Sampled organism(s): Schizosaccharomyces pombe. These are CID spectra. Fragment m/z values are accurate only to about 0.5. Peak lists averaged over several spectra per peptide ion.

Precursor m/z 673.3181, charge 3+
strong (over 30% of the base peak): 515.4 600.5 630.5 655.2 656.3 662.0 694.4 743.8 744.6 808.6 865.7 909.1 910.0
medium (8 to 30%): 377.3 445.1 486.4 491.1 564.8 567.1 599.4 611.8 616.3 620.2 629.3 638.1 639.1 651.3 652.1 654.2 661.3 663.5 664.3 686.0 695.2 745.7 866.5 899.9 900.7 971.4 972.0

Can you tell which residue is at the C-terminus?
That is arginine (R).

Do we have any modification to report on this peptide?
No, nothing to report.

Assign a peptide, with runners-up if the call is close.
SNSNEVQMVHFEQAIER (confidence 0.99)

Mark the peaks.
| m/z | ion |
|---|---|
| 616.3 | y5 |
| 515.4 | y8^2 |
| 564.8 | y9^2 |
| 630.5 | y10^2 |
| 694.4 | y11^2 |
| 743.8 | y12^2 |
| 808.6 | y13^2 |
| 865.7 | y14^2 |
| 909.1 | y15^2 |
| 599.4 | y5-17 |
| 971.4 | b9-18 |
| 486.4 | b9-18^2 |

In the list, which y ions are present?
y5, y8, y9, y10, y11, y12, y13, y14 and y15.